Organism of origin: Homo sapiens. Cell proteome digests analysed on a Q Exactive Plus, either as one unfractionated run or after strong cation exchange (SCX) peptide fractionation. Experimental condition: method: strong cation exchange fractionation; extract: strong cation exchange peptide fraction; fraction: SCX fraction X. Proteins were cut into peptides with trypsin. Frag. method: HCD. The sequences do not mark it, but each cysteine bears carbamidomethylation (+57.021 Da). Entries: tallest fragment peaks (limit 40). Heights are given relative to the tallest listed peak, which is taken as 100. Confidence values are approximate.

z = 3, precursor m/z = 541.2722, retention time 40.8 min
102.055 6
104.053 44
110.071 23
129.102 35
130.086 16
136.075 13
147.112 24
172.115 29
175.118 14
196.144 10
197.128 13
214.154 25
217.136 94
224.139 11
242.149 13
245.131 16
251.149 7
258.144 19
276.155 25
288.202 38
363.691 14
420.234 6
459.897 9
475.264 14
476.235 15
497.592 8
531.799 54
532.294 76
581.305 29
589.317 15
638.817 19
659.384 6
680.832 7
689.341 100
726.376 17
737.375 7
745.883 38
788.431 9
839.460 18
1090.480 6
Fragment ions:
* 689.341 = y11^2
* 217.136 = a2
* 104.053 = immonium M
* 288.202 = y2
* 745.883 = y12^2
* 581.305 = y9^2
* 258.144 = int. KE
* 638.817 = y10^2
* 245.131 = b2
* 175.118 = y1
* 459.897 = y11^3
* 497.592 = y12^3
* 737.375 = y12-NH3^2
* 680.832 = y11-NH3^2
* 102.055 = immonium E
Best candidate: MLTDKEREMAEIR
Estimated confidence: 99%
Other possibilities: nothing close
Modifications: none
Chemical formula: C66H116N20O23S2
Monoisotopic mass: 1620.7964 Da
Mass error: -1.0 ppm
Share of listed intensity explained: 48%
Bonds covered: 6 of 12
Protein match: Lamin-B1 (LMNB1, P20700)
Organism: Homo sapiens
Precursor neutral mass: 1620.795 Da
Order taken from the database: K5-E11
Probable co-eluting peptide: QLLHLAEEK, 2+, precursor 540.81. Ions: y1 147.112, b2 242.149, y2 276.155, y4 476.235, y5 589.317, y6 726.376, y7 839.460